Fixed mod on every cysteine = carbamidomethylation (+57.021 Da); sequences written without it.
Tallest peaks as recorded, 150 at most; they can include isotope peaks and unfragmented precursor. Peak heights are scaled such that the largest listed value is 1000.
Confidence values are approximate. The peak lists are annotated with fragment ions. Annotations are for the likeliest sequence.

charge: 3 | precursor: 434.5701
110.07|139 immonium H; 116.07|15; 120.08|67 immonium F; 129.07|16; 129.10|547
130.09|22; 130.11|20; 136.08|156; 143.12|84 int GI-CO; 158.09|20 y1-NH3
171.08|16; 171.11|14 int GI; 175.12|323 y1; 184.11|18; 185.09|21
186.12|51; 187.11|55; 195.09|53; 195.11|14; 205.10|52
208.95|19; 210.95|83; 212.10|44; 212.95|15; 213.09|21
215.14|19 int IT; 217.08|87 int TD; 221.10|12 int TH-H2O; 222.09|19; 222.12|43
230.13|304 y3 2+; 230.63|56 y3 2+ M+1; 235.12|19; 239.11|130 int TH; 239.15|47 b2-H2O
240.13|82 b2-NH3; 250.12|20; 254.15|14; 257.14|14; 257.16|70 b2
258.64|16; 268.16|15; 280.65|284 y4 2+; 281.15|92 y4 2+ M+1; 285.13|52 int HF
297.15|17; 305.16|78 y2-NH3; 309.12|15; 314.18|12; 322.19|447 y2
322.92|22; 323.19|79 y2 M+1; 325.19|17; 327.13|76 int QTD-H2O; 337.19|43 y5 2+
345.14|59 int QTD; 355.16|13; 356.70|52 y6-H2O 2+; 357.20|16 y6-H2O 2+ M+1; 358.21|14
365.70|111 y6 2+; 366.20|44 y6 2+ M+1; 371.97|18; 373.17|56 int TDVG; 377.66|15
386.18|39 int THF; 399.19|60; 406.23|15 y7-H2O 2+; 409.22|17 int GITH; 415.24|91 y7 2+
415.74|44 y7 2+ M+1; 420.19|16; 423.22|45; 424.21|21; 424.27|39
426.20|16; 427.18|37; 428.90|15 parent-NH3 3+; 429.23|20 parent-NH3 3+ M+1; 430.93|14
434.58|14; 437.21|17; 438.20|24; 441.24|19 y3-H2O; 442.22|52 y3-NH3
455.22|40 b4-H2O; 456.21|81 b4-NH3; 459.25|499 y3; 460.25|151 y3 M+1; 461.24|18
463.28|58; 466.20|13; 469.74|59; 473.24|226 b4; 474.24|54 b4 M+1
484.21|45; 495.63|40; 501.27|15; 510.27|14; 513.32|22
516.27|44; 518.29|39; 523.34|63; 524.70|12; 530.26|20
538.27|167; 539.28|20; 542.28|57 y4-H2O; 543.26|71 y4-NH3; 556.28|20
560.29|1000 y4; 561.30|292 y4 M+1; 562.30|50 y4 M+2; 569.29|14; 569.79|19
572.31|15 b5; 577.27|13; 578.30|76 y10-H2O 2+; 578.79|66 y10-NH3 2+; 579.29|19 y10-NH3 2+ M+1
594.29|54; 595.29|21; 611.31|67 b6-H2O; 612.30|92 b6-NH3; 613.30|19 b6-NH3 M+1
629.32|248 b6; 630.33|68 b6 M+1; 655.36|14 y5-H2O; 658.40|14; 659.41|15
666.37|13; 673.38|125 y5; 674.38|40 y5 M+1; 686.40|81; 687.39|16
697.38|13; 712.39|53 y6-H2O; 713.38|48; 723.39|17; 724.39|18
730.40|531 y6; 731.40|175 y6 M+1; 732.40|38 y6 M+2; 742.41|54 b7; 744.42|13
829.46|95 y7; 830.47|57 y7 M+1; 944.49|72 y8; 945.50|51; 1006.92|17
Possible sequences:
1. KQTDVGITHFR (prob. 99%)
Mods: none
Formula: C57H92N18O17
Calculated monoisotopic mass: 1300.6888 Da
Error: -0.2 ppm
Matched intensity: 72%
Backbone bonds with an ion: 9 of 10
Protein match: Pre-mRNA-processing-splicing factor 8 (PRPF8, Q6P2Q9)
Protein positions: 1344-1354
Precursor neutral mass: 1300.688 Da

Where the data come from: The sample was sourced from Homo sapiens. The fragmentation method was HCD.